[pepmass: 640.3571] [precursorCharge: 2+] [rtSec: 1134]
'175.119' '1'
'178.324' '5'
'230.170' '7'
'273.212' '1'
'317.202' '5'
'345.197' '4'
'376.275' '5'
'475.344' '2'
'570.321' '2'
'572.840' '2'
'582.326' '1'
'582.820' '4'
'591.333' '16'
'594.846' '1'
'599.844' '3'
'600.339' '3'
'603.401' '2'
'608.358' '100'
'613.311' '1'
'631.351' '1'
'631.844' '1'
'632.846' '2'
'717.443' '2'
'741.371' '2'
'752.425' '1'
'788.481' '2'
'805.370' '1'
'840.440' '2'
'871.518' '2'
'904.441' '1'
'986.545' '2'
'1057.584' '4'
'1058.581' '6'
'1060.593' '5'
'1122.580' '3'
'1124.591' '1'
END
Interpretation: [TMT6plex]-DM[Oxidation]ANQVK[TMT6plex] - high
Modifications: a TMT 6/10/11-plex tag on the N-terminus, oxidation on M2 and a TMT 6/10/11-plex tag on K7 | Elemental formula: C48[13C]8H96N12[15N]2O17S | Error: -0.9 ppm | Matched intensity: 68% | Bond coverage: 6 of 6 | From protein: Parkinson disease protein 7 homolog (Park7, Q99LX0) | Position in protein: 176-182 | Measured neutral mass: 1278.700 Da
Fragment matches:
230.170	cleaved tag
317.202	a1
345.197	b1
376.275	y1
475.344	y2
603.401	y3
608.358	p-64(2+)
613.311	b4-64
631.351	p-18(2+)
631.844	p-17(2+)
717.443	y4
741.371	b5-64
788.481	y5
805.370	b5
840.440	b6-64
871.518	y6-64
904.441	b6

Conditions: This one is from Mus musculus. Conditions of this sample: strain: C57BL/6J; material: quadriceps muscle; extract: TiO2 phosphopeptide enrichment (acetyl-lysine flow-through); sex: female; mixed groups: young, aged, aged + Corylin, pooled reference. The digesting enzyme was trypsin. Data acquired on Orbitrap Fusion Lumos.